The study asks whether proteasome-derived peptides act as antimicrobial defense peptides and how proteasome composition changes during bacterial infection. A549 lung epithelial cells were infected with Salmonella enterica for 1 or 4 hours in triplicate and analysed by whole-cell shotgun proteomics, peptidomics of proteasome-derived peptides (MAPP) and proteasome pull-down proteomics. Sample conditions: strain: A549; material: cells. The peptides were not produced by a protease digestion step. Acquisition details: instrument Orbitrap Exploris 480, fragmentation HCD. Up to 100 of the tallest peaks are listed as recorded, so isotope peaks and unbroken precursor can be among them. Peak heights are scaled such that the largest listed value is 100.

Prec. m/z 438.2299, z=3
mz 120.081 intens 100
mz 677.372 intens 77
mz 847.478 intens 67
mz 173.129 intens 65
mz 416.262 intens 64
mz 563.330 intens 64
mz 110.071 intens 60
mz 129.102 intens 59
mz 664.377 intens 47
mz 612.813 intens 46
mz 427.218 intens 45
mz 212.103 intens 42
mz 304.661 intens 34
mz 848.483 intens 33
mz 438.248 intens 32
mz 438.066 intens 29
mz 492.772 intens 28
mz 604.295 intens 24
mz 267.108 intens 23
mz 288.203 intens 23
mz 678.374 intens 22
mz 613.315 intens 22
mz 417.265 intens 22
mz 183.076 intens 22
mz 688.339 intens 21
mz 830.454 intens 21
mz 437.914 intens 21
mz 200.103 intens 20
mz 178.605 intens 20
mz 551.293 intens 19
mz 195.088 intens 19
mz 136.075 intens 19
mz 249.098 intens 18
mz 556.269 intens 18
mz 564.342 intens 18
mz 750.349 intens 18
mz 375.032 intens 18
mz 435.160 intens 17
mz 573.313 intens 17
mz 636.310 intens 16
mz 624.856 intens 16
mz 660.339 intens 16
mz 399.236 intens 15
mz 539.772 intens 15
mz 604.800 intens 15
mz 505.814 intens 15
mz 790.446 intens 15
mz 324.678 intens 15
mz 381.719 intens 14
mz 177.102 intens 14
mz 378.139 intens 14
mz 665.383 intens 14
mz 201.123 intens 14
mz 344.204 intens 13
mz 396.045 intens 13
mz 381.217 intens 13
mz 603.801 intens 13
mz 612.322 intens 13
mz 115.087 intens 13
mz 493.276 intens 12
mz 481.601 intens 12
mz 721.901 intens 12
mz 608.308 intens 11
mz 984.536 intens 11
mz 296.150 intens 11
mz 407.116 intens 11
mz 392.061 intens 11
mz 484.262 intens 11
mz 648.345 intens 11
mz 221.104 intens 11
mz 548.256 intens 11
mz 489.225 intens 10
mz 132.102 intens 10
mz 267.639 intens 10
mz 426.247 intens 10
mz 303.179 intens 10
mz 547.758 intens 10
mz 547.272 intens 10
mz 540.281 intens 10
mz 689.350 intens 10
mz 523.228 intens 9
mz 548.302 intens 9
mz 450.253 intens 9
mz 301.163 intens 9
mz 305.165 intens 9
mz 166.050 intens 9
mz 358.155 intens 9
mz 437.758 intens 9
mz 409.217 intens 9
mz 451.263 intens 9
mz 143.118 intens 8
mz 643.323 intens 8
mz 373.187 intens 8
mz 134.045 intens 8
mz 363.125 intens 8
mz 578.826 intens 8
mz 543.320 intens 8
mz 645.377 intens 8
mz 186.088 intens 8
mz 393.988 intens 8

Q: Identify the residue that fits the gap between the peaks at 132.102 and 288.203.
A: The distance between the peaks is 156.101, which fits the residue mass of arginine (R), 156.101.

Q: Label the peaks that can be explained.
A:
110.071	imm. H
120.081	imm. F
132.102	y1
183.076	b2-NH3
200.103	b2
288.203	y2
399.236	y3-NH3
416.262	y3
417.265	y3 isotope
484.262	y8-NH3++
492.772	y8++
493.276	y8++ isotope
523.228	b5
563.330	y4
612.322	y10-H2O++
612.813	y10-NH3++
613.315	y10-NH3++ isotope
636.310	b6
677.372	y5
678.374	y5 isotope
750.349	b7
830.454	y7-NH3
847.478	y7
848.483	y7 isotope
984.536	y8

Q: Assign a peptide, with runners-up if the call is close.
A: AQEHGLNFQRL
Probability: 0.99
Lower-ranked matches: none found

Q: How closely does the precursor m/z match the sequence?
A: The theoretical m/z is 438.2301, which gives an error of -0.4 ppm.